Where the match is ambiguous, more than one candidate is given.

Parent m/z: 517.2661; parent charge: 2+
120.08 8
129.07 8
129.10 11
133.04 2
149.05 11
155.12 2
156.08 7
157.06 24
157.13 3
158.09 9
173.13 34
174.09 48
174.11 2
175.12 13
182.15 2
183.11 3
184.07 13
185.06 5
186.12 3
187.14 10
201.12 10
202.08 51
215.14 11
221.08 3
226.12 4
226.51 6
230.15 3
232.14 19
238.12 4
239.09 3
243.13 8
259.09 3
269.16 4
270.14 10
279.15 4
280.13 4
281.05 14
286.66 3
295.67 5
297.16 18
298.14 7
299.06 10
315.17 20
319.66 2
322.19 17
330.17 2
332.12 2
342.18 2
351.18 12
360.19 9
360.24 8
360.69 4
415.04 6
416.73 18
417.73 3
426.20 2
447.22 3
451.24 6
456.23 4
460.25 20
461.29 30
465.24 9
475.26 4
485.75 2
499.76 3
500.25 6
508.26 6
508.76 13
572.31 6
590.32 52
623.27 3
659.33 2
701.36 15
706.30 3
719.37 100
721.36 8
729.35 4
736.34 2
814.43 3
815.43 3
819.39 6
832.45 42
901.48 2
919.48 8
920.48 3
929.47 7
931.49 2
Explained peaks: y1 +R (175.12) | y2 +G (232.14) | y3 +K (360.24) | y4 +T (461.29) | y5 +E (590.32) | y5^2+ (295.67) | y6 +E (719.37) | y6^2+ (360.19) | y7 +L (832.45) | y7^2+ (416.73) | y8 +S (919.48) | y8^2+ (460.25) | b2 +NS (202.08) | b3 +L (315.17) | y1-17 (158.09) | y5-18 (572.31) | y5-18^2+ (286.66) | y6-18 (701.36) | y6-18^2+ (351.18) | y7-18 (814.43) | y7-17 (815.43) | y8-18 (901.48) | y8-18^2+ (451.24) | b2-18 (184.07) | b2-17 (185.06) | b3-18 (297.16) | b3-17 (298.14) | b4-18 (426.20) | a2 (174.09) | precursor-18^2+ (508.26) | precursor-17^2+ (508.76) | internal SL-28 (173.13) | internal SL-18 (183.11) | internal KG (186.12) | internal SL (201.12) | internal LE-28 (215.14) | internal TK (230.15) | internal LE (243.13) | internal EE (259.09)
Best candidate: NSLEETKGR
Chance of being right: 0.99
Chemical formula: C41H72N14O17; Theoretical neutral mass: 1032.5200 Da; Share of listed intensity explained: 71%; Bond coverage: 8 of 8; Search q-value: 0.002; Observed mass: 1032.518 Da

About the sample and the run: The sample under study is from Homo sapiens. Recorded for this sample: material: pancreas, extracted amyloid fibrils; extract: HFIP-treated fibrils, SDS-PAGE gel band at hIAPP size, in-gel tryptic digest. The protein sample was treated with trypsin for digestion. The fragmentation method was HCD, and the measurements were made on Q Exactive.